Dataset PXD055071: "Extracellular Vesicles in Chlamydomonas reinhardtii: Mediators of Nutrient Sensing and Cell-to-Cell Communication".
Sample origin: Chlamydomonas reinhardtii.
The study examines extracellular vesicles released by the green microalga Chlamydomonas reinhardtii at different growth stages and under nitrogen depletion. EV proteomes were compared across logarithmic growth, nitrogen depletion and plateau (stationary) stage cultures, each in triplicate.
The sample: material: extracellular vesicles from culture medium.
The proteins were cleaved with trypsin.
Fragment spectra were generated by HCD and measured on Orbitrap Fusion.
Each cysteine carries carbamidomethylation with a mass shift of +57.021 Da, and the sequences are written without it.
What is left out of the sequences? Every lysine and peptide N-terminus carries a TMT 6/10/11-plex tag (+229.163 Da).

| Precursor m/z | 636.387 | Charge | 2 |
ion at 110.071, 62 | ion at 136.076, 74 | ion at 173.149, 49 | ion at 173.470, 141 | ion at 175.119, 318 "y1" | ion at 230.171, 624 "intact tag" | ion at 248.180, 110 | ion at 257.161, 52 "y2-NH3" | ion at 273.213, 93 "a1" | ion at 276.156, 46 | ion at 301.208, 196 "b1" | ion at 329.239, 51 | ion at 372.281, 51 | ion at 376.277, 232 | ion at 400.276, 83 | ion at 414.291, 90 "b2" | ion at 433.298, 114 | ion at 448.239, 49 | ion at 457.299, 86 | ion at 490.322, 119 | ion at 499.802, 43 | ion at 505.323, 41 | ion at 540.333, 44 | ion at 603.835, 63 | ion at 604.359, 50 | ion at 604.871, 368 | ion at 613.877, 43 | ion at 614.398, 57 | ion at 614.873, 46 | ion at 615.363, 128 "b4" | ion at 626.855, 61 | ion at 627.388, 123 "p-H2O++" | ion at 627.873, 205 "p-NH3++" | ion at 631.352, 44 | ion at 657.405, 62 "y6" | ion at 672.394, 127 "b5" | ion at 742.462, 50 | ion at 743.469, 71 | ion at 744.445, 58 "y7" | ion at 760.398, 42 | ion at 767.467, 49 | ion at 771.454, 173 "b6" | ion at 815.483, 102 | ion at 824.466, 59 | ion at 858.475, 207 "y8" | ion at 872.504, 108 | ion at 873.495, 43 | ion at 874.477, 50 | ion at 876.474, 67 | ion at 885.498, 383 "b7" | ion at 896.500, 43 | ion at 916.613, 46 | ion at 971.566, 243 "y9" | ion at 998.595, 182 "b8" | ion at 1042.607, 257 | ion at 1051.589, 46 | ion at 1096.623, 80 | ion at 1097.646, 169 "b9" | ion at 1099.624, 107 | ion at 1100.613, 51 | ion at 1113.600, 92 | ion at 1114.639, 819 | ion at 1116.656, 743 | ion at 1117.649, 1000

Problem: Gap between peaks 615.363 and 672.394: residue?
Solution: Delta = 57.031; match: glycine (G) (residue mass 57.021).

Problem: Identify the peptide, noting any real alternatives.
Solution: AINSGVNIVR
P(correct): 99%

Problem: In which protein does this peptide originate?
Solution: CobW C-terminal domain-containing protein (CHLRE_01g052000v5, A0A2K3E861), residues 219 to 228.